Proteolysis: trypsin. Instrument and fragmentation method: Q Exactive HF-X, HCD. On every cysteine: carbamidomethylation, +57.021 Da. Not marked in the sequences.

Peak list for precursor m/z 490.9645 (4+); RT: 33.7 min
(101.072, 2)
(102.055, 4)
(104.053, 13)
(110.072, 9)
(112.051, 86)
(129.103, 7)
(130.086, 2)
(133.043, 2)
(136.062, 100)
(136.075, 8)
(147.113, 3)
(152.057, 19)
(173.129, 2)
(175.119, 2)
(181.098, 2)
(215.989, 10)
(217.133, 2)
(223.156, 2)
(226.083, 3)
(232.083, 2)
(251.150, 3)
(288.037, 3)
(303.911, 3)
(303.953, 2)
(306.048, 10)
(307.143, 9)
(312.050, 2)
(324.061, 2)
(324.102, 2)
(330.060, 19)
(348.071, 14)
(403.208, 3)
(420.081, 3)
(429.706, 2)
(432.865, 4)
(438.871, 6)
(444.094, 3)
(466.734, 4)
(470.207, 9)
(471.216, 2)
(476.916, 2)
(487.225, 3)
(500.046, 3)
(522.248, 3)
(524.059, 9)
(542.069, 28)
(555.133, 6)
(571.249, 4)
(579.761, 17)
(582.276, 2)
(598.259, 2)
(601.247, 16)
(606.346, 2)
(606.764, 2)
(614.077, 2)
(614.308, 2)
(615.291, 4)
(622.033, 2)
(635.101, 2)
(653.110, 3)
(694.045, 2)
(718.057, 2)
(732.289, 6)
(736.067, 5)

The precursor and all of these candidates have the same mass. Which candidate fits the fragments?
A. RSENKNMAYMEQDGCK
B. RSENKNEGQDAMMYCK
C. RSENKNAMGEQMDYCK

The answer is RSENKNEGQDAMMYCK, option B. b and y ions matched: 3 for A, 9 for B and 4 for C.

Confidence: 99%
Annotated peaks: [(101.07, "imm(Q)"), (102.06, "imm(E)"), (104.05, "imm(M)"), (129.10, "y(1)-H2O"), (130.09, "y(1)-NH3"), (133.04, "imm(C(cam))"), (136.08, "imm(Y)"), (147.11, "y(1)"), (307.14, "y(2)"), (429.71, "b(7)^2+"), (470.21, "y(3)"), (487.23, "b(4)"), (522.25, "b(9)^2+"), (571.25, "b(10)-NH3^2+"), (579.76, "b(10)^2+"), (601.25, "y(4)"), (606.76, "b(11)-NH3^2+"), (732.29, "y(5)")]